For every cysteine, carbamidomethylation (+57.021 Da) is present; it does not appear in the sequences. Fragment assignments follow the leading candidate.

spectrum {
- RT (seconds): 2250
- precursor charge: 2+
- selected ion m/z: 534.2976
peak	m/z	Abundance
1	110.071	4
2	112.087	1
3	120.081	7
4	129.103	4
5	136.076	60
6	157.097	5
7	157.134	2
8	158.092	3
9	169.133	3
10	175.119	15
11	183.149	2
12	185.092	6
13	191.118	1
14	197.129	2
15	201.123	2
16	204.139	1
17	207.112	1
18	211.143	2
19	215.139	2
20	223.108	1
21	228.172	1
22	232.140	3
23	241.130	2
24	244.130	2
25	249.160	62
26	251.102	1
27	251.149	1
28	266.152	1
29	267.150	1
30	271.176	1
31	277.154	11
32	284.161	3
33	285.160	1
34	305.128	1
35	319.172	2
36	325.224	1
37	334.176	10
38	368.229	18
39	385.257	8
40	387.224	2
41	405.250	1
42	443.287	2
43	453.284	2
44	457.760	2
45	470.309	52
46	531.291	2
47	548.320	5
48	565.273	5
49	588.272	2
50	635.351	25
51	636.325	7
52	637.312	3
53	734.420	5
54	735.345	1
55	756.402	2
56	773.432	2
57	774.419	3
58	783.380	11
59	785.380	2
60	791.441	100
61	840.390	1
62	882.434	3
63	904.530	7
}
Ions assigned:
175.119,y1
385.257,y3
548.320,y4
635.351,y5
734.420,y6
791.441,y7
904.530,y8
277.154,b2
334.176,b3
158.092,y1-NH3
271.176,y2-NH3
368.229,y3-NH3
531.291,y4-NH3
266.152,y4-NH3(2+)
773.432,y7-H2O
774.419,y7-NH3
249.160,a2
129.103,int. GV-CO
157.097,int. GV
183.149,int. PL-CO
211.143,int. PL
223.108,int. SY-CO
244.130,int. GVS
251.102,int. SY
112.087,R-NH3 immonium
136.076,Y immonium
Leading candidate: YIGVSYPLR (0.99)
Mods: none
Elemental formula: C51H78N12O13
Calculated mass: 1066.5811 Da
Precursor error: -0.5 ppm
Explained intensity: 71%
Cleavages seen: 7 of 8
Observed mass: 1066.581 Da

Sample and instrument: Conditions of this sample: run type: standard. Acquired with HCD fragmentation. Material: synthetic peptides.